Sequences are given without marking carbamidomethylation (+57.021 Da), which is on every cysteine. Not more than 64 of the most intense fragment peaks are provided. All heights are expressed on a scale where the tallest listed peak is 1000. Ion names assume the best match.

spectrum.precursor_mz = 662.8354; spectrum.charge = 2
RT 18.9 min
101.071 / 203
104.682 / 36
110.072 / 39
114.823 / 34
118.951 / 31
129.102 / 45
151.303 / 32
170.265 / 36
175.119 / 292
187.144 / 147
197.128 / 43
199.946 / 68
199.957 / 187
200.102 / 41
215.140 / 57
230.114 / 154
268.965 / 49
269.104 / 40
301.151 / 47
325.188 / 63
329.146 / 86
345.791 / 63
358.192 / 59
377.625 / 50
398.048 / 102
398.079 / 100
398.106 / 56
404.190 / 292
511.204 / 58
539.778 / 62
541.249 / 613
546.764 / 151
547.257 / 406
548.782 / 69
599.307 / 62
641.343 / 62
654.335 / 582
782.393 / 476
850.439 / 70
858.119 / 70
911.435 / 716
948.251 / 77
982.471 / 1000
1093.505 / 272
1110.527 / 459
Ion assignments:
101.071	imm. Q
110.072	imm. H
175.119	y1
187.144	a2
197.128	b2-H2O
200.102	int QA
215.140	b2
230.114	int TQ
301.151	int TQA
325.188	b3-H2O
329.146	int QAE
404.190	y3
541.249	y4
546.764	y9-H2O 2+
547.257	y9-NH3 2+
654.335	y5
782.393	y6
911.435	y7
982.471	y8
1093.505	y9-NH3
1110.527	y9
Best candidate: ITQAEQLHNDR
Est. probability: 99%
Modifications: none
Molecular formula: C54H89N19O20
Calculated monoisotopic mass: 1323.6531 Da
Explained intensity: 80%
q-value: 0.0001
Neutral mass: 1323.656 Da
Residues the ladder does not order: I1-T2, N9-D10

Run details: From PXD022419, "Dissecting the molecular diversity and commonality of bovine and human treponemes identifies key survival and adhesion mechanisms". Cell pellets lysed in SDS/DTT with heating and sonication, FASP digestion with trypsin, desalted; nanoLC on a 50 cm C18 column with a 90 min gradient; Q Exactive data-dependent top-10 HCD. Sample conditions: organism: Treponema phagedenis; material: cell pellet. The sample was digested using trypsin. The instrument was Q Exactive.